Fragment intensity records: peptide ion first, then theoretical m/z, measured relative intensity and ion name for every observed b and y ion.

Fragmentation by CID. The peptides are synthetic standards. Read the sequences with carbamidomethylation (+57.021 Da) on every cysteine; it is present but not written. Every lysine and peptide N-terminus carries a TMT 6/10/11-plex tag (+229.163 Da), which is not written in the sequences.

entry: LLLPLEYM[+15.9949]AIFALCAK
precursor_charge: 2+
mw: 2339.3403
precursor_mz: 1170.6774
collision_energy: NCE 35
peaks:
- [343.254, 17, "b1"]
- [376.276, 29, "y1"]
- [447.313, 9, "y2"]
- [456.338, 60, "b2"]
- [569.422, 100, "b3"]
- [607.344, 17, "y3"]
- [716.880, 11, "y10++"]
- [720.428, 17, "y4"]
- [779.559, 14, "b5"]
- [791.465, 29, "y5"]
- [837.943, 9, "y12++"]
- [886.470, 11, "y13++"]
- [908.602, 37, "b6"]
- [938.533, 40, "y6"]
- [943.012, 89, "y14++"]
- [999.554, 6, "y15++"]
- [1051.617, 9, "y7"]
- [1071.665, 23, "b7"]
- [1122.654, 29, "y8"]
- [1218.701, 3, "b8"]
- [1269.690, 9, "y9"]
- [1289.738, 6, "b9"]
- [1402.822, 9, "b10"]
- [1432.753, 6, "y10"]
- [1549.890, 6, "b11"]
- [1561.796, 11, "y11"]
- [1620.927, 6, "b12"]
- [1734.011, 3, "b13"]
- [1771.932, 66, "y13"]
- [1885.016, 3, "y14"]

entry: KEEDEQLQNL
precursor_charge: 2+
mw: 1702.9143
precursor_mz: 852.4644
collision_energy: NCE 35
peaks:
- [374.203, 1, "y3"]
- [545.295, 7, "b5++"]
- [587.428, 4, "b1"]
- [609.324, 38, "b6++"]
- [615.346, 1, "y5"]
- [665.866, 38, "b7++"]
- [716.471, 7, "b2"]
- [729.896, 100, "b8++"]
- [744.389, 1, "y6"]
- [786.917, 82, "b9++"]
- [960.540, 28, "b4"]
- [1089.583, 9, "b5"]
- [1217.641, 14, "b6"]
- [1330.725, 18, "b7"]
- [1458.784, 4, "b8"]

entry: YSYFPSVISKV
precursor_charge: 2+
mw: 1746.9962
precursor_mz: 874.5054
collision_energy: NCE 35
peaks:
- [393.234, 16, "b1"]
- [475.344, 5, "y2"]
- [480.266, 17, "b2"]
- [553.345, 1, "y8++"]
- [562.376, 22, "y3"]
- [643.329, 42, "b3"]
- [675.460, 20, "y4"]
- [678.392, 1, "y10++"]
- [774.529, 8, "y5"]
- [790.397, 76, "b4"]
- [815.966, 69, "b10++"]
- [861.561, 6, "y6"]
- [887.450, 2, "b5"]
- [958.613, 100, "y7"]
- [974.482, 5, "b6"]
- [1073.551, 12, "b7"]
- [1105.682, 34, "y8"]
- [1186.635, 14, "b8"]
- [1268.745, 13, "y9"]
- [1273.667, 5, "b9"]
- [1355.777, 27, "y10"]

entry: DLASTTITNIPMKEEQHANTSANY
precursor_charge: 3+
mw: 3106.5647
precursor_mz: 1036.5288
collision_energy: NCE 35
peaks:
- [345.197, 25, "b1"]
- [458.281, 11, "b2"]
- [529.318, 17, "b3"]
- [555.241, 6, "y5"]
- [616.350, 19, "b4"]
- [669.284, 6, "y6"]
- [717.398, 19, "b5"]
- [740.321, 17, "y7"]
- [810.894, 8, "y12++"]
- [818.446, 34, "b6"]
- [876.415, 15, "y13++"]
- [877.380, 38, "y8"]
- [923.031, 57, "b13++"]
- [924.941, 57, "y14++"]
- [931.530, 59, "b7"]
- [981.483, 25, "y15++"]
- [987.553, 59, "b14++"]
- [1005.438, 19, "y9"]
- [1038.505, 4, "y16++"]
- [1052.074, 57, "b15++"]
- [1089.028, 9, "y17++"]
- [1116.103, 100, "b16++"]
- [1134.481, 6, "y10"]
- [1145.570, 11, "y18++"]
- [1146.620, 43, "b9"]
- [1184.633, 77, "b17++"]
- [1196.094, 4, "y19++"]
- [1220.151, 51, "b18++"]
- [1246.618, 8, "y20++"]
- [1259.704, 70, "b10"]
- [1263.524, 9, "y11"]
- [1277.173, 11, "b19++"]
- [1290.134, 9, "y21++"]
- [1325.653, 4, "y22++"]
- [1327.697, 2, "b20++"]
- [1356.757, 2, "b11"]
- [1371.213, 4, "b21++"]
- [1382.195, 11, "y23++"]
- [1406.731, 2, "b22++"]
- [1487.798, 4, "b12"]
- [1620.781, 4, "y12"]
- [1751.822, 2, "y13"]
- [1848.875, 30, "y14"]

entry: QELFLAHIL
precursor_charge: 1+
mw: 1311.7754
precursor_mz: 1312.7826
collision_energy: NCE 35
peaks:
- [487.271, 7, "b2"]
- [600.355, 13, "b3"]
- [747.424, 30, "b4"]
- [826.519, 2, "y7"]
- [860.508, 46, "b5"]
- [931.545, 81, "b6"]
- [955.561, 2, "y8"]
- [1068.604, 92, "b7"]
- [1181.688, 100, "b8"]

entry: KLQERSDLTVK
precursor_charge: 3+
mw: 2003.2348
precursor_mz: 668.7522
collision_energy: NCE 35
peaks:
- [350.760, 2, "b2++"]
- [376.276, 20, "y1"]
- [414.789, 3, "b3++"]
- [446.271, 1, "y6++"]
- [475.344, 8, "y2"]
- [479.310, 4, "b4++"]
- [524.322, 15, "y7++"]
- [557.361, 12, "b5++"]
- [576.392, 12, "y3"]
- [587.428, 10, "b1"]
- [588.843, 6, "y8++"]
- [600.877, 3, "b6++"]
- [652.872, 13, "y9++"]
- [658.390, 100, "b7++"]
- [689.476, 52, "y4"]
- [700.512, 4, "b2"]
- [709.414, 7, "y10++"]
- [714.932, 7, "b8++"]
- [765.456, 8, "b9++"]
- [804.503, 6, "y5"]
- [814.990, 9, "b10++"]
- [828.571, 3, "b3"]
- [891.535, 8, "y6"]
- [957.613, 8, "b4"]
- [1315.773, 1, "b7"]

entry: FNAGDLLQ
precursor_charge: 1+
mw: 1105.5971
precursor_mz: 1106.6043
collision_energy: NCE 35
peaks:
- [377.239, 4, "b1"]
- [491.282, 10, "b2"]
- [562.319, 8, "b3"]
- [619.340, 5, "b4"]
- [734.367, 100, "b5"]
- [847.451, 51, "b6"]
- [960.535, 71, "b7"]

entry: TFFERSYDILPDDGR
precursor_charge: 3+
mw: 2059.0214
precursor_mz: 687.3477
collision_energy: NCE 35
peaks:
- [232.140, 20, "y2"]
- [331.218, 1, "b1"]
- [347.167, 13, "y3"]
- [455.753, 4, "b5++"]
- [478.286, 1, "b2"]
- [499.269, 2, "b6++"]
- [559.247, 6, "y5"]
- [580.801, 2, "b7++"]
- [625.355, 2, "b3"]
- [638.314, 87, "b8++"]
- [653.823, 6, "y11++"]
- [672.331, 3, "y6"]
- [694.856, 12, "b9++"]
- [751.398, 32, "b10++"]
- [754.397, 6, "b4"]
- [785.415, 24, "y7"]
- [799.924, 1, "b11++"]
- [857.438, 50, "b12++"]
- [865.413, 2, "y14++"]
- [900.442, 2, "y8"]
- [914.951, 100, "b13++"]
- [943.462, 4, "b14++"]
- [1150.537, 1, "y10"]
- [1388.705, 1, "b9"]
- [1501.789, 2, "b10"]

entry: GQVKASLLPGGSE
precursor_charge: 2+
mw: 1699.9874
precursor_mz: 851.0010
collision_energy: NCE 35
peaks:
- [292.114, 1, "y3"]
- [349.135, 3, "y4"]
- [446.188, 62, "y5"]
- [514.319, 9, "b3"]
- [559.272, 11, "y6"]
- [571.869, 100, "b7++"]
- [594.345, 4, "y10++"]
- [628.411, 97, "b8++"]
- [643.880, 3, "y11++"]
- [672.356, 1, "y7"]
- [676.937, 30, "b9++"]
- [705.448, 24, "b10++"]
- [707.909, 3, "y12++"]
- [733.958, 41, "b11++"]
- [759.388, 2, "y8"]
- [777.474, 75, "b12++"]
- [830.425, 16, "y9"]
- [871.577, 1, "b4"]
- [942.614, 1, "b5"]
- [1142.730, 33, "b7"]
- [1187.683, 3, "y10"]
- [1255.814, 93, "b8"]

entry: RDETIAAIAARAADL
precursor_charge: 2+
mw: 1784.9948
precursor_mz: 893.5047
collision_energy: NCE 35
peaks:
- [344.193, 3, "y7++"]
- [386.271, 2, "b1"]
- [400.735, 1, "y8++"]
- [493.777, 2, "b7++"]
- [501.298, 5, "b2"]
- [528.314, 1, "y11++"]
- [550.319, 2, "b8++"]
- [578.838, 2, "y12++"]
- [585.838, 3, "b9++"]
- [621.356, 6, "b10++"]
- [630.341, 2, "b3"]
- [643.359, 1, "y13++"]
- [687.378, 3, "y7"]
- [699.407, 8, "b11++"]
- [700.873, 2, "y14++"]
- [731.389, 2, "b4"]
- [734.925, 5, "b12++"]
- [770.444, 14, "b13++"]
- [800.462, 3, "y8"]
- [827.957, 100, "b14++"]
- [844.473, 4, "b5"]
- [871.500, 11, "y9"]
- [942.537, 2, "y10"]
- [986.547, 3, "b7"]
- [1055.621, 1, "y11"]
- [1099.631, 2, "b8"]
- [1156.668, 5, "y12"]
- [1170.668, 1, "b9"]
- [1241.705, 1, "b10"]
- [1285.711, 5, "y13"]
- [1400.738, 4, "y14"]

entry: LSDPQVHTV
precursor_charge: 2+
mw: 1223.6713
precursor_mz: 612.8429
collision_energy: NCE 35
peaks:
- [356.193, 10, "y3"]
- [455.261, 3, "y4"]
- [503.780, 41, "b7++"]
- [545.313, 100, "b3"]
- [554.303, 53, "b8++"]
- [680.373, 55, "y6"]
- [770.425, 6, "b5"]
- [869.493, 32, "b6"]
- [1006.552, 2, "b7"]

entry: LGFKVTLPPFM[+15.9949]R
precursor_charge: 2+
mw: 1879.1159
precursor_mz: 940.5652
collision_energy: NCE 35
peaks:
- [343.254, 6, "b1"]
- [400.276, 4, "b2"]
- [439.234, 1, "y7++"]
- [547.344, 5, "b3"]
- [552.863, 1, "b6++"]
- [566.276, 3, "y4"]
- [609.405, 6, "b7++"]
- [657.931, 2, "b8++"]
- [663.328, 50, "y5"]
- [667.397, 4, "y9++"]
- [769.442, 10, "y11++"]
- [776.412, 7, "y6"]
- [779.992, 4, "b10++"]
- [853.509, 6, "b11++"]
- [877.460, 15, "y7"]
- [904.602, 16, "b4"]
- [976.528, 8, "y8"]
- [1003.670, 17, "b5"]
- [1104.718, 19, "b6"]
- [1217.802, 100, "b7"]
- [1314.855, 3, "b8"]
- [1333.786, 4, "y9"]
- [1480.855, 2, "y10"]
- [1537.876, 9, "y11"]
- [1558.976, 3, "b10"]
- [1706.012, 5, "b11"]

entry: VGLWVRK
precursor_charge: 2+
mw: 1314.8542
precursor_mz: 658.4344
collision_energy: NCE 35
peaks:
- [329.239, 27, "b1"]
- [376.276, 100, "y1"]
- [386.260, 20, "b2"]
- [409.266, 3, "y4++"]
- [465.808, 18, "y5++"]
- [470.800, 20, "b6++"]
- [494.319, 5, "y6++"]
- [499.344, 39, "b3"]
- [532.377, 12, "y2"]
- [631.445, 24, "y3"]
- [685.423, 23, "b4"]
- [784.492, 24, "b5"]
- [817.525, 30, "y4"]
- [930.609, 8, "y5"]
- [940.593, 65, "b6"]
- [987.630, 70, "y6"]

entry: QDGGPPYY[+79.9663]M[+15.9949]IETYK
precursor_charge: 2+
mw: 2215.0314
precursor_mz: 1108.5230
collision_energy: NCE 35
peaks:
- [358.229, 9, "b1"]
- [376.276, 32, "y1"]
- [473.256, 100, "b2"]
- [530.277, 15, "b3"]
- [539.339, 14, "y2"]
- [587.299, 45, "b4"]
- [636.793, 3, "y7++"]
- [640.387, 20, "y3"]
- [684.351, 5, "b5"]
- [718.325, 4, "y8++"]
- [766.851, 3, "y9++"]
- [769.429, 12, "y4"]
- [781.404, 2, "b6"]
- [815.377, 7, "y10++"]
- [843.888, 2, "y11++"]
- [872.399, 10, "y12++"]
- [882.513, 10, "y5"]
- [929.912, 6, "y13++"]
- [944.468, 17, "b7"]
- [1029.549, 29, "y6"]
- [1187.497, 7, "b8"]
- [1272.578, 5, "y7"]
- [1334.533, 3, "b9"]
- [1435.642, 2, "y8"]
- [1447.617, 2, "b10"]
- [1532.695, 6, "y9"]
- [1576.659, 8, "b11"]
- [1629.747, 22, "y10"]
- [1686.769, 6, "y11"]
- [1743.790, 41, "y12"]
- [1840.770, 3, "b13"]
- [1858.817, 3, "y13"]